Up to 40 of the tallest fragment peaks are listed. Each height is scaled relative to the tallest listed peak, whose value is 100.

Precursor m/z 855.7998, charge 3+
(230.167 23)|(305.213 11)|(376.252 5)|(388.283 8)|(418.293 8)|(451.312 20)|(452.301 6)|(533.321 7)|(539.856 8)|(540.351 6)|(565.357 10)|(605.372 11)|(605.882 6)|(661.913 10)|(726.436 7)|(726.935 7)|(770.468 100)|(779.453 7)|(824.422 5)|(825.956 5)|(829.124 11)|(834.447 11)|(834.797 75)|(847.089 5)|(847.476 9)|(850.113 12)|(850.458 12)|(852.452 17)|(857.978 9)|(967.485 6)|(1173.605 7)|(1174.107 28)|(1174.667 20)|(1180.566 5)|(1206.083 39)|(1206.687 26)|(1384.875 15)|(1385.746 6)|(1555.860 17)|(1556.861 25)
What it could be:
#1 [+304.2071]-IDK[+304.2071]LMIEM[+15.9949]DGTENK[+304.2071]: very likely
Elemental formula: C92[13C]21H192N20[15N]6O35S2
Theoretical neutral mass: 2564.4011 Da
Error: -9.2 ppm
Observed mass: 2564.378 Da
Residues the ladder does not order: K3-L4, G10-E12
Assignments: whole tag = 305.213; b1 = 418.293; y1 = 451.312; b2 = 533.321; b4^2 = 539.856; y2 = 565.357; b5^2 = 605.372; b6^2 = 661.913; b7^2 = 726.436; b7^2 iso1 = 726.935; y5-H2O = 834.447; parent-NH3^3 = 850.113; y5 = 852.452; y6 = 967.485

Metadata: The study covers Homo sapiens and Bos taurus. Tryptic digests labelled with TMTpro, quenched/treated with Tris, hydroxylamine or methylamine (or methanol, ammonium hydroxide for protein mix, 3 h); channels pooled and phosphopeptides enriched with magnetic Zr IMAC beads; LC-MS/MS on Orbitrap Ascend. Experimental condition: strain: Expi293; material: cell line tryptic peptides; treatment: Tris quench. Protein digestion was performed with trypsin. Fragmentation by HCD; spectra measured on Orbitrap Ascend.